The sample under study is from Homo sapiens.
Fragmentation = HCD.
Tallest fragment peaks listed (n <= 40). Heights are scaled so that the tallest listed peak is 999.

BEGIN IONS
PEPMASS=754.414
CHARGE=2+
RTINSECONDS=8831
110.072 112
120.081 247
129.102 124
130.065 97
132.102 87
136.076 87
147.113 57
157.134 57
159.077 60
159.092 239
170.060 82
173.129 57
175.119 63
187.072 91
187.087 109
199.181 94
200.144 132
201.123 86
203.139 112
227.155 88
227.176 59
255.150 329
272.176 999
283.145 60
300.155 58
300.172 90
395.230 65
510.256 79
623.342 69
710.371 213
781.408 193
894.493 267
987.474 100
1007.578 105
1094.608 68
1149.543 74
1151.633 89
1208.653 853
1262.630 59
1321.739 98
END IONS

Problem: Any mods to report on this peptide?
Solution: No, there is none to report.

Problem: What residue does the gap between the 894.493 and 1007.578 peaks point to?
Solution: Measured gap 113.085 versus residue mass 113.084: a match to leucine or isoleucine (L/I).

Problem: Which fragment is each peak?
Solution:
  147.11 y1
  395.23 y3
  510.26 y4
  623.34 y5
  710.37 y6
  781.41 y7
  894.49 y8
  1007.58 y9
  1094.61 y10
  1151.63 y11
  1208.65 y12
  1321.74 y13
  300.17 b2
  129.10 y1-H2O
  272.18 a2
  159.08 AS internal
  173.13 SI-CO internal
  199.18 IL-CO internal
  201.12 SI internal
  227.18 IL internal
  120.08 F immonium
  159.09 W immonium

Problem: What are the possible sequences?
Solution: {"WIGGSILASLDTFK": 0.99}

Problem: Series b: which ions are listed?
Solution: b2.